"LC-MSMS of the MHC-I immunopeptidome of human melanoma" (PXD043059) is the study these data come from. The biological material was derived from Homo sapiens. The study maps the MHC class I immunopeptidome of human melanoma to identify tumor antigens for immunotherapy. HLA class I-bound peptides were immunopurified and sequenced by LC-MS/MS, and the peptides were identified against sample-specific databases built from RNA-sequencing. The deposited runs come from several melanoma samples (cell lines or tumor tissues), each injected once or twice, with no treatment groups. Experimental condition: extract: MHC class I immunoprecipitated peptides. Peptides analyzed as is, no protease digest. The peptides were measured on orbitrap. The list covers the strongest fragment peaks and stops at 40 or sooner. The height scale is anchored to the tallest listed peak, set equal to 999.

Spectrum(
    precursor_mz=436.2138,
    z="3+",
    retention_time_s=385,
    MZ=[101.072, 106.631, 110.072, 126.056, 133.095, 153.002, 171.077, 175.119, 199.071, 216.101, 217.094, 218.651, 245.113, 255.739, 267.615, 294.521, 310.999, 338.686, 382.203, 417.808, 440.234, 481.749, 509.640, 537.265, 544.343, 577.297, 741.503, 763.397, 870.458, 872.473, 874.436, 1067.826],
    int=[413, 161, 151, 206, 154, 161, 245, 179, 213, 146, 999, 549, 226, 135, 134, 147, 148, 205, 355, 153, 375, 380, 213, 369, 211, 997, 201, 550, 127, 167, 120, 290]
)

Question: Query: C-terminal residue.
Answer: Arginine, R.

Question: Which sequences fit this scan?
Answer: ESQAQSVHHQR
Estimated probability: 0.99

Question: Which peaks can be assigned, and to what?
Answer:
175.12	y1
440.23	y3
577.30	y4
338.69	y5²⁺
763.40	y6
382.20	y6²⁺
481.75	y8²⁺
874.44	y7-NH3
537.27	y9-NH3²⁺
199.07	b2-H2O
216.10	internal SQ
101.07	imm Q
110.07	imm H